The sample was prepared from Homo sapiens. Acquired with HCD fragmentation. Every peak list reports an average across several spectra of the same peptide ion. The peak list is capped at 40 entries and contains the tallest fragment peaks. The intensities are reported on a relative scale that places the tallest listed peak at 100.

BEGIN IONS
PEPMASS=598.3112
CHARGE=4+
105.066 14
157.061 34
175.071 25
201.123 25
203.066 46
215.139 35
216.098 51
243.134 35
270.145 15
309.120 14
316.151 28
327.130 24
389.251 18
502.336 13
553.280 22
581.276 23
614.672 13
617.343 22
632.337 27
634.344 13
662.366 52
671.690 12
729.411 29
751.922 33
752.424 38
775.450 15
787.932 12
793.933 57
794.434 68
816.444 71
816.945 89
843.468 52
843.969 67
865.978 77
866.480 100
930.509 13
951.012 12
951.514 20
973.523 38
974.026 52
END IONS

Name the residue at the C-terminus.
Asparagine (N).

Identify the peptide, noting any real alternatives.
  SDLESQVESLREELIC[Carbamidomethyl]LKKN, 0.99

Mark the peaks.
{"y14(2+) iso1": 866.480, "y13(2+) iso1": 816.945, "y14(2+)": 865.978, "y13(2+)": 816.444, "y5": 662.366, "y16(2+) iso1": 974.026, "b2": 203.066, "y16(2+)": 973.523, "y12(2+) iso1": 752.424, "y12(2+)": 751.922, "b3": 316.151, "a2": 175.071, "y3": 389.251, "y6": 775.450, "y4": 502.336}